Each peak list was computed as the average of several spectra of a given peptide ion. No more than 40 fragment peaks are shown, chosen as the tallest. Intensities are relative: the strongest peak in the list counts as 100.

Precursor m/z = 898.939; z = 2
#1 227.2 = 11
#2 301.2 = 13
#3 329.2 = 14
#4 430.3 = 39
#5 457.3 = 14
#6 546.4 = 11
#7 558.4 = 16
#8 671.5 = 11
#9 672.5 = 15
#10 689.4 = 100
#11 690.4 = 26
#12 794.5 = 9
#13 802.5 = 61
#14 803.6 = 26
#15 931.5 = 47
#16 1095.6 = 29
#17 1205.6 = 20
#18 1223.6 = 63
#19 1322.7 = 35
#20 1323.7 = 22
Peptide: LDVFVEYELGNAQDGK (confidence 90%)
PTMs: none | Formula: C80H121N19O28 | Theoretical neutral mass: 1795.8628 Da | Explained intensity: 84% | Stretches of unproven order: L1-F4, E6-Y7, G10-K16
Marked peaks:
m/z 689.4: y(7)
m/z 802.5: y(8)
m/z 931.5: y(9)
m/z 1223.6: y(11)
m/z 1322.7: y(12)
m/z 301.2: y(3)-H2O
m/z 430.3: y(4)-NH3
m/z 672.5: y(7)-NH3
m/z 1205.6: y(11)-H2O
m/z 457.3: b(4)-H2O
m/z 546.4: a(5)
m/z 690.4: y(7) isotope
m/z 803.6: y(8) isotope
m/z 1323.7: y(12) isotope

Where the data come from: Sample: Zea mays. Which fragmentation method? HCD. Low-resolution MS/MS; allow 0.5 m/z on fragment masses.